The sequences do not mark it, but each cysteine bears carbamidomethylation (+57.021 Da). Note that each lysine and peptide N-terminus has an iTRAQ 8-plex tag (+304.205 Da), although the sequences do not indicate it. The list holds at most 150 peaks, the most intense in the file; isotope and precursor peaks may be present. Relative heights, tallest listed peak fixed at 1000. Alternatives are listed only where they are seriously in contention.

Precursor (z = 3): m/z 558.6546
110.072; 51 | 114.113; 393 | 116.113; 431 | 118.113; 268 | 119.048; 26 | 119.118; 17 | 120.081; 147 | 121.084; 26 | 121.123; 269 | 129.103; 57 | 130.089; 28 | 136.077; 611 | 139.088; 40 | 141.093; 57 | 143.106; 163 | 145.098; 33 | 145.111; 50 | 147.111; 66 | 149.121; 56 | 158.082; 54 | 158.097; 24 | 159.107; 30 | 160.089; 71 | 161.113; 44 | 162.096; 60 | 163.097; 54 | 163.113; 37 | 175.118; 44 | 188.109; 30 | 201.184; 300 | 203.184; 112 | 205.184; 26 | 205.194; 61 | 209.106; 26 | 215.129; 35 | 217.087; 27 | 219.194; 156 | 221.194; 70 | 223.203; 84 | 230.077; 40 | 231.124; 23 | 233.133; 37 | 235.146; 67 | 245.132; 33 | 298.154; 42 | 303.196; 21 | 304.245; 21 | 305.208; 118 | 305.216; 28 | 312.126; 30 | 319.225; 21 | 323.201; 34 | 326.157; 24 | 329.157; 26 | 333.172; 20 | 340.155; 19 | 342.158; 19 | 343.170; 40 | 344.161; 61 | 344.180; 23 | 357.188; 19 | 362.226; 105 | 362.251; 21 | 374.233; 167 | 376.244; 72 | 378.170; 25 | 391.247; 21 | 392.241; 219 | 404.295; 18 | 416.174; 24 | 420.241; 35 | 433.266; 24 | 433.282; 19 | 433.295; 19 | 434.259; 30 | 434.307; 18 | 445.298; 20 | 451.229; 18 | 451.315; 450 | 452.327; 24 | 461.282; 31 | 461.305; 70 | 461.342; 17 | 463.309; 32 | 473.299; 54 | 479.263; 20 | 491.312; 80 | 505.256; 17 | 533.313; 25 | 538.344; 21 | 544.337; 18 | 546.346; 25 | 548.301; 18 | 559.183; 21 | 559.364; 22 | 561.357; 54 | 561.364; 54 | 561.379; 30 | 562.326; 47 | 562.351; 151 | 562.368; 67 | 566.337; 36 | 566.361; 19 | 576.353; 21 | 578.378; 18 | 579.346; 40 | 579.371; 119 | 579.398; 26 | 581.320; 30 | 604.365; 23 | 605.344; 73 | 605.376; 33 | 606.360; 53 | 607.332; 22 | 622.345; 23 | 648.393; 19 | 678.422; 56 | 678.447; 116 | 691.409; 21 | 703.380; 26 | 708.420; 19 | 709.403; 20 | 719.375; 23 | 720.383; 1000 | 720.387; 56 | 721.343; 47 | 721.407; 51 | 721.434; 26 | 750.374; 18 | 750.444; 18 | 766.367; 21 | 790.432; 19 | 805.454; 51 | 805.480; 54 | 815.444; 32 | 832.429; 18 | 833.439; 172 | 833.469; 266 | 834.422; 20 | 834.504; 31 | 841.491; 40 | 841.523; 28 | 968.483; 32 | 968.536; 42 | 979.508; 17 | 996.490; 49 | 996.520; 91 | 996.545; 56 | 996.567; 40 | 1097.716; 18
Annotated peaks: 451.315 y1, 579.371 y2, 678.447 y3, 841.523 y4, 392.241 b1, 491.312 b2, 605.344 b3, 720.383 b4, 833.469 b5, 996.520 b6, 561.364 y2-H2O, 562.351 y2-NH3, 473.299 b2-H2O, 815.444 b5-H2O, 979.508 b6-NH3, 463.309 a2, 968.536 a6, 230.077 internal ND, 136.077 imm Y, 114.113 tag reporter, 116.113 tag reporter, 118.113 tag reporter, 119.118 tag reporter, 121.123 tag reporter
Call: SVNDLYVQK (confidence 0.99)
PTMs: only the fixed ones | Calculated monoisotopic mass: 1672.9609 Da | Precursor error: -11.3 ppm | Cleavages seen: 8 of 8 | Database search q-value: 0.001 | Protein match: Serpin domain-containing protein (SERPIND1, A0ABI8AET7) | Location: 217-225 | Taxon: Felis catus | Stretches of unproven order: none

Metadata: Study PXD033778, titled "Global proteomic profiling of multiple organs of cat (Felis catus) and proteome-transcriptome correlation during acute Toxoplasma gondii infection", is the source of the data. The sample material stems from Felis catus. The sample: time: 7 days post-infection. Enzyme used for proteolysis: trypsin. Data were collected on TripleTOF 5600.